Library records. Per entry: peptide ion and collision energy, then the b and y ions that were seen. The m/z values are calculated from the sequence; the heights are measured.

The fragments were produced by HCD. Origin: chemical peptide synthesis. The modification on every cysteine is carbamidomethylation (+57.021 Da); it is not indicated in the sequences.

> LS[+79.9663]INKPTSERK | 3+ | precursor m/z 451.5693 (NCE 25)
147.113|2 (y1)
152.111|1 (y2^2+)
260.148|1 (y4^2+)
281.090|13 (b2)
303.214|6 (y2)
359.198|20 (y6^2+)
423.246|19 (y7^2+)
432.257|3 (y3)
480.267|51 (y8^2+)
519.289|16 (y4)
536.809|54 (y9^2+)
620.308|67 (y10^2+)
717.389|100 (y6)
845.484|5 (y7)
959.527|2 (y8)

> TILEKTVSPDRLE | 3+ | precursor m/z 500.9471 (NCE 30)
148.060|21 (y1)
215.139|52 (b2)
261.145|4 (y2)
315.166|33 (y5^2+)
328.223|2 (b3)
358.682|7 (y6^2+)
417.246|11 (y3)
457.266|2 (b4)
485.284|3 (b9^2+)
522.788|41 (y9^2+)
532.273|6 (y4)
585.361|2 (b5)
587.309|25 (y10^2+)
620.848|4 (b11^2+)
629.325|72 (y5)
643.851|100 (y11^2+)
686.408|5 (b6)
700.393|6 (y12^2+)
716.357|69 (y6)
815.426|26 (y7)
916.473|53 (y8)
1044.568|10 (y9)
1173.611|2 (y10)

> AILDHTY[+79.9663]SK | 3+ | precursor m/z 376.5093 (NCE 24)
147.113|1 (y1)
185.128|8 (b2)
234.145|2 (y2)
358.144|36 (y5^2+)
415.658|23 (y6^2+)
472.200|100 (y7^2+)
477.174|5 (y3)
528.742|18 (y8^2+)
578.222|14 (y4)
715.281|6 (y5)
830.308|5 (y6)

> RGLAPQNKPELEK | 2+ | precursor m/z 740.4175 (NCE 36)
147.113|17 (y1)
276.155|13 (y2)
327.214|9 (b3)
389.239|24 (y3)
398.251|62 (b4)
481.780|9 (b9^2+)
518.282|3 (y4)
546.301|12 (b10^2+)
602.844|4 (b11^2+)
615.335|54 (y5)
623.362|30 (b6)
667.365|14 (b12^2+)
737.405|46 (b7)
743.430|4 (y6)
865.500|100 (b8)
1082.584|11 (y9)
1091.596|26 (b10)
1204.680|9 (b11)
1333.722|8 (b12)

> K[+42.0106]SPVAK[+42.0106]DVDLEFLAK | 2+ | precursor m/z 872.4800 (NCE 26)
147.113|1 (y1)
218.150|4 (y2)
258.145|14 (b2)
331.234|2 (y3)
355.198|2 (b3)
454.266|8 (b4)
478.302|4 (y4)
525.303|5 (b5)
607.345|2 (y5)
645.851|2 (y11^2+)
695.409|5 (b6)
720.429|3 (y6)
743.911|100 (y13^2+)
787.427|6 (y14^2+)
810.436|1 (b7)
835.456|5 (y7)
934.524|4 (y8)
1049.551|14 (y9)
1219.657|13 (y10)
1266.658|1 (b11)
1290.694|25 (y11)
1389.762|2 (y12)
1486.815|18 (y13)
1573.847|1 (y14)

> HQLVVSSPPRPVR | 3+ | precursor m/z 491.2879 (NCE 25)
175.119|4 (y1)
266.125|29 (b2)
361.227|2 (y6^2+)
379.209|5 (b3)
404.743|2 (y7^2+)
448.259|7 (y8^2+)
478.277|3 (b4)
497.793|15 (y9^2+)
547.327|28 (y10^2+)
577.346|1 (b5)
603.870|100 (y11^2+)
649.372|2 (b12^2+)
667.899|66 (y12^2+)

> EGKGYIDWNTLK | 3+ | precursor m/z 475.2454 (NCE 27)
147.113|14 (y1)
260.197|9 (y2)
331.187|5 (y5^2+)
361.245|17 (y3)
372.188|2 (b4)
388.701|6 (y6^2+)
445.243|1 (y7^2+)
475.287|63 (y4)
535.251|23 (b5)
647.843|3 (y11^2+)
648.335|7 (b6)
661.367|66 (y5)
763.362|9 (b7)
776.394|100 (y6)
889.478|3 (y7)

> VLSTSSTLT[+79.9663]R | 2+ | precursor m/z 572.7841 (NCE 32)
175.119|10 (y1)
213.160|62 (b2)
300.192|8 (b3)
356.133|2 (y2)
466.708|3 (y8^2+)
469.217|2 (y3)
570.265|5 (y4)
657.297|13 (y5)
744.329|23 (y6)
845.376|21 (y7)
932.408|100 (y8)
1045.493|8 (y9)

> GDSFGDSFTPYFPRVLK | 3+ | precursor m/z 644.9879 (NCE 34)
147.113|10 (y1)
173.056|19 (b2)
260.088|27 (b3)
260.197|3 (y2)
306.713|2 (y5^2+)
359.265|1 (y3)
380.247|2 (y6^2+)
407.156|7 (b4)
461.779|2 (y7^2+)
464.178|1 (b5)
510.305|37 (y8^2+)
515.366|2 (y4)
560.829|14 (y9^2+)
612.419|36 (y5)
634.364|2 (y10^2+)
677.880|4 (y11^2+)
735.393|4 (y12^2+)
759.488|21 (y6)
763.904|13 (y13^2+)
837.438|4 (y14^2+)
922.551|15 (y7)
1019.604|100 (y8)
1120.651|15 (y9)
1267.720|2 (y10)
1354.752|1 (y11)

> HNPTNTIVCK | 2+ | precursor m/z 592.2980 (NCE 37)
147.113|10 (y1)
252.109|100 (b2)
307.143|53 (y2)
333.154|4 (b6^2+)
406.212|25 (y3)
450.210|3 (b4)
466.747|2 (y8^2+)
519.296|7 (y4)
564.253|4 (b5)
620.344|6 (y5)
665.300|13 (b6)
734.387|6 (y6)
778.384|9 (b7)
835.434|4 (y7)
877.453|4 (b8)
932.487|32 (y8)
1046.530|6 (y9)